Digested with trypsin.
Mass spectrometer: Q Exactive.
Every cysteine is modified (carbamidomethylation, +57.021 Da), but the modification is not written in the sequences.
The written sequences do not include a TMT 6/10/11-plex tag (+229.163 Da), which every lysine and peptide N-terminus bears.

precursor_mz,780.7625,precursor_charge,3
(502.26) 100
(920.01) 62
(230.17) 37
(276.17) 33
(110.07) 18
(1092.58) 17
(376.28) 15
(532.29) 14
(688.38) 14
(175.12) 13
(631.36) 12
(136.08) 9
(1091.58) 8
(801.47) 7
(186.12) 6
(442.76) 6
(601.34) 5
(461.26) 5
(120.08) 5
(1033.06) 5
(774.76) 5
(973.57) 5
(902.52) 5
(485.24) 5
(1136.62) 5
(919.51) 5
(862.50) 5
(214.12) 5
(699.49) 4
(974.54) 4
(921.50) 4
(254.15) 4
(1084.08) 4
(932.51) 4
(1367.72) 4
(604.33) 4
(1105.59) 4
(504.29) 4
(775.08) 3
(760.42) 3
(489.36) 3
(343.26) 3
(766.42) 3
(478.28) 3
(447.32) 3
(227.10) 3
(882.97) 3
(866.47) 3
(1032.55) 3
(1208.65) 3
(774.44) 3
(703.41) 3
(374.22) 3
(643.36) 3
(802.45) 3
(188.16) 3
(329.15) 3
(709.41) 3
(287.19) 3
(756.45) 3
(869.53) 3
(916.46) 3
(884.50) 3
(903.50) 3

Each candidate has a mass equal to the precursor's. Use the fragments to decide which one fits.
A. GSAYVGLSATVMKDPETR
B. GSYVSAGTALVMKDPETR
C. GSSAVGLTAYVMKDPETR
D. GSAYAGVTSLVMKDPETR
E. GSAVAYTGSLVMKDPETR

C

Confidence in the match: confident, 99%
Peak identities: 136.08 (imm. Y), 175.12 (y1+), 227.10 (int(PE)), 230.17 (tag ion), 276.17 (y2+), 287.19 (b1+), 374.22 (b2+), 461.26 (b3+), 485.24 (y4-NH3+), 502.26 (y4+), 532.29 (b4+), 604.33 (int(MKD)), 631.36 (b5+), 688.38 (b6+), 703.41 (int(VMKD)), 774.76 (precursor-H2O+++), 775.08 (precursor-NH3+++), 801.47 (b7+), 862.50 (b13++), 884.50 (b8-H2O+), 902.52 (b8+), 920.01 (b14++), 974.54 (y6+), 1033.06 (b16++), 1105.59 (y7+), 1136.62 (b10+), 1367.72 (y9+)